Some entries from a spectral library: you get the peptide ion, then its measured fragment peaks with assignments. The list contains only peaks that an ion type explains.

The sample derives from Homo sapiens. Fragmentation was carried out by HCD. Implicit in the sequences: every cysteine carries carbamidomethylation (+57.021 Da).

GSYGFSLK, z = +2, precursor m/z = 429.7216
	117.066 [10%] [a2+]
	120.081 [14%] [F immonium]
	127.051 [2%] [b2-H2O+]
	129.103 [16%] [y1-H2O+]
	130.087 [12%] [y1-NH3+]
	136.076 [100%] [Y immonium]
	145.061 [9%] [b2+]
	147.113 [17%] [y1+]
	173.129 [2%] [int SL-CO]
	177.103 [5%] [int GF-CO]
	193.098 [3%] [int YG-CO]
	201.124 [2%] [int SL]
	205.098 [6%] [int GF]
	221.093 [5%] [int YG]
	235.108 [2%] [int FS]
	242.187 [2%] [y2-H2O+]
	260.197 [10%] [y2+]
	274.119 [9%] [int GFS-H2O]
	290.115 [4%] [b3-H2O+]
	292.130 [11%] [int GFS]
	347.230 [13%] [y3+]
	405.213 [2%] [int GFSL]
	455.193 [2%] [int SYGF]
	476.287 [2%] [y4-H2O+]
	494.298 [11%] [y4+]
	533.309 [2%] [y5-H2O+]
	551.320 [51%] [y5+]
	714.384 [15%] [y6+]
Confidence: 0.99

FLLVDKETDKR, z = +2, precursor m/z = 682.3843
	120.081 [36%] [F immonium]
	175.120 [40%] [y1+]
	233.165 [40%] [a2+]
	244.130 [5%] [int DK]
	261.160 [55%] [b2+]
	303.215 [100%] [y2+]
	374.244 [16%] [b3+]
	519.290 [5%] [y4+]
	648.335 [14%] [y5+]
	776.432 [20%] [y6+]
	891.456 [17%] [y7+]
	990.528 [13%] [y8+]
	1061.552 [7%] [b9+]
	1103.599 [7%] [y9+]
Confidence: 0.99

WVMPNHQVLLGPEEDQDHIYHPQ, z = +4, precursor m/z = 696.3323
	110.071 [36%] [H immonium]
	127.086 [6%] [int GP-CO]
	130.050 [6%] [y1-NH3+]
	147.076 [18%] [y1+]
	155.080 [5%] [int GP]
	159.091 [38%] [W immonium]
	227.101 [10%] [y2-NH3+]
	244.128 [100%] [y2+]
	258.159 [63%] [a2+]
	286.154 [30%] [b2+]
	381.186 [7%] [y3+]
	383.177 [6%] [b6++]
	438.693 [20%] [b7-NH3++]
	477.222 [5%] [int PNHQ]
	488.227 [12%] [b8-NH3++]
	544.247 [7%] [y4+]
	657.335 [5%] [y5+]
	748.318 [5%] [b6-NH3+]
	754.324 [15%] [y12++]
	782.832 [23%] [y13++]
	833.054 [6%] [y21+++]
	839.375 [10%] [y14++]
	895.919 [7%] [y15++]
	909.416 [5%] [y7+]
Confidence: 0.99

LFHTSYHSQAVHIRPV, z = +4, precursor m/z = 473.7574
	110.072 [100%] [H immonium]
	120.082 [56%] [F immonium]
	136.077 [19%] [Y immonium]
	215.140 [18%] [y2+]
	216.099 [12%] [int SQ]
	225.100 [5%] [int HS]
	233.166 [42%] [a2+]
	239.115 [13%] [int HT]
	257.140 [6%] [int FH-CO]
	261.162 [5%] [b2+]
	270.194 [11%] [int IR]
	285.137 [31%] [int FH]
	287.137 [11%] [int SQA]
	301.131 [7%] [int YH]
	311.197 [25%] [y5++]
	371.243 [24%] [y3+]
	380.210 [6%] [b3-H2O+]
	398.225 [5%] [b3+]
	407.254 [8%] [int HIR]
	408.716 [4%] [y14++++]
	484.328 [59%] [y4+]
	489.212 [10%] [int HTSY]
	503.796 [9%] [y9++]
	563.321 [7%] [y10-H2O++]
	572.330 [6%] [y10++]
	621.387 [71%] [y5+]
	720.455 [20%] [y6+]
	791.494 [23%] [y7+]
	902.532 [5%] [y8-NH3+]
	919.552 [9%] [y8+]
	1006.587 [18%] [y9+]
Confidence: 0.99

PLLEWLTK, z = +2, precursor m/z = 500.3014
	129.103 [32%] [y1-H2O+]
	130.087 [13%] [y1-NH3+]
	147.114 [18%] [y1+]
	159.093 [21%] [W immonium]
	183.151 [100%] [a2+]
	187.146 [3%] [int LT-CO]
	199.182 [6%] [int LL-CO]
	211.146 [45%] [b2+]
	215.141 [4%] [int LT]
	227.177 [11%] [int LL]
	230.151 [6%] [y2-H2O+]
	248.162 [27%] [y2+]
	272.178 [4%] [int WL-CO]
	300.171 [5%] [int WL]
	324.231 [7%] [b3+]
	361.247 [13%] [y3+]
	429.216 [29%] [int LEW]
	453.274 [13%] [b4+]
	542.303 [5%] [int LLEW]
	547.329 [24%] [y4+]
	676.372 [22%] [y5+]
	789.456 [86%] [y6+]
	902.548 [59%] [y7+]
Confidence: 0.99